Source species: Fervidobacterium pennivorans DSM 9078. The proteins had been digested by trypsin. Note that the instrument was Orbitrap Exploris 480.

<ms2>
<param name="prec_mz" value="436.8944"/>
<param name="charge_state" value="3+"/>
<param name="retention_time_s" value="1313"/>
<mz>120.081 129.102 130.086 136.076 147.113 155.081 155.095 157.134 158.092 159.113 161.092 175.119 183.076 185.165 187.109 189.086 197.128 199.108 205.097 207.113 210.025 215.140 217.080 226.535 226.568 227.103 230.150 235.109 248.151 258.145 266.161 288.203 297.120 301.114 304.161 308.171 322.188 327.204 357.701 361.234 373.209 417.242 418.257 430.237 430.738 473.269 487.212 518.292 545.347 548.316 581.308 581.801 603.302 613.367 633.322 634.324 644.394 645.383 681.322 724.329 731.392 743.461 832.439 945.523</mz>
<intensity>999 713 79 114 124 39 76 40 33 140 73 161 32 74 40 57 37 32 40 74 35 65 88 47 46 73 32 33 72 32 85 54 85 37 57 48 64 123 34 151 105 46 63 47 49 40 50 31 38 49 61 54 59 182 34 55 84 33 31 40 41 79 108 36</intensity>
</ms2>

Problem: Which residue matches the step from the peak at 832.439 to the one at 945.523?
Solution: For a gap of 113.084, the match is leucine or isoleucine (L/I), with residue mass 113.084.

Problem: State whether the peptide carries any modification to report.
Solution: No, none to report.

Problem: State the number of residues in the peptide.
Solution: The peptide is 11 residues long.

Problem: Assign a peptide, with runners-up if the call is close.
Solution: FSEITKTEPEK (99%)

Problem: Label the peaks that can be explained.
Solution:
immonium F: 120.081
y1-18: 129.102
y1: 147.113
y7: 832.439
y3: 373.209
y1-17: 130.086
a2: 207.113
y10(2+): 581.308
y5: 603.302
y6: 731.392
y3(2+): 187.109
y8(2+): 473.269
y8: 945.523
b2: 235.109
y2-18: 258.145

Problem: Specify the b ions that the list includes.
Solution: b2.

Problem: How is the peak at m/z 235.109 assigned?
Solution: At m/z 235.109 the ion is b2, which denotes the first 2 residues (FS), charge 1+.

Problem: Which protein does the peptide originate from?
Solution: Large ribosomal subunit protein uL2 (rplB, H9UD94), residues 21 to 31.

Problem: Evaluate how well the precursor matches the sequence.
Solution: The m/z should be 436.8942 in theory, so the error is +0.4 ppm.